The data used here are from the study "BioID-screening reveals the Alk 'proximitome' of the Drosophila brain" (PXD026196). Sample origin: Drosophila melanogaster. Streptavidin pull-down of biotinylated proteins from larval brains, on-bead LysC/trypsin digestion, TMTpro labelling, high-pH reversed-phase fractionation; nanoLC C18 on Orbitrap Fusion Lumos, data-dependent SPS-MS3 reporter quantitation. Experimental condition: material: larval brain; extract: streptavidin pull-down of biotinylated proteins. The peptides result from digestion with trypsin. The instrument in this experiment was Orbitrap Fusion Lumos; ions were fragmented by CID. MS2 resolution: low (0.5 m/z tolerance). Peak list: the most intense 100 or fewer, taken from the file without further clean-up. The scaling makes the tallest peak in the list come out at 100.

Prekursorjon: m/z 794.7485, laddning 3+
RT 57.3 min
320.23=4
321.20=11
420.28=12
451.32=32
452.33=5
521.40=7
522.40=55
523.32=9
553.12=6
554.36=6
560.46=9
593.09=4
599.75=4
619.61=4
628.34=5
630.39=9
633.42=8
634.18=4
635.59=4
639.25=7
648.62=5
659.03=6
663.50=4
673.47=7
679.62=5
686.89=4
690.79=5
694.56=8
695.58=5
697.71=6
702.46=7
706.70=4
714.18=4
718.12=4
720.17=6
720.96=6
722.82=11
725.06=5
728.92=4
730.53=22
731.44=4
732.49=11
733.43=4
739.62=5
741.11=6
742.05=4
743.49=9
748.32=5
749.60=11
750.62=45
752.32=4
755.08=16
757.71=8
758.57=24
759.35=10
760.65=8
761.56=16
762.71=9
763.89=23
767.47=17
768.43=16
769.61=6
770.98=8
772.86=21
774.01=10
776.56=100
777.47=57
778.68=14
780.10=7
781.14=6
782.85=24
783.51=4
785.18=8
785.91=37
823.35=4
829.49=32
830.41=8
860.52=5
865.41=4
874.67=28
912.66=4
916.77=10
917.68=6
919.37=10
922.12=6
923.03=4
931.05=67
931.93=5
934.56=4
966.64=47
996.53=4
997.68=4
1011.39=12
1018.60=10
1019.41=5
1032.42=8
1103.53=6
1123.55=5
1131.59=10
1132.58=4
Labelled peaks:
451.32	y1 +K(+304.21)
522.40	y2 +A
1123.55	y7
420.28	b1 +(+304.21)-D
730.53	b4 +PNV
829.49	b5 +V
1131.59	b8 +SSQ
630.39	b9^2 +Q
874.67	b13^2
931.05	b14^2 +I
966.64	b15^2 +A
732.49	y4-H2O
750.62	y4 or b11-H2O^2
452.33	y1 13C
523.32	y2 13C
731.44	b4 13C
830.41	b5 13C
1132.58	b8 13C
Rank 1: (+304.21)-DPNVVSSQQEEDDIAK(+304.21)
P(correct): 99%
Alternative assignments: none
Calculated mass: 2381.2207 Da
Share of listed intensity explained: 34%
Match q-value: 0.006
Residues the ladder does not order: P2-V4, S6-Q8, E10-D13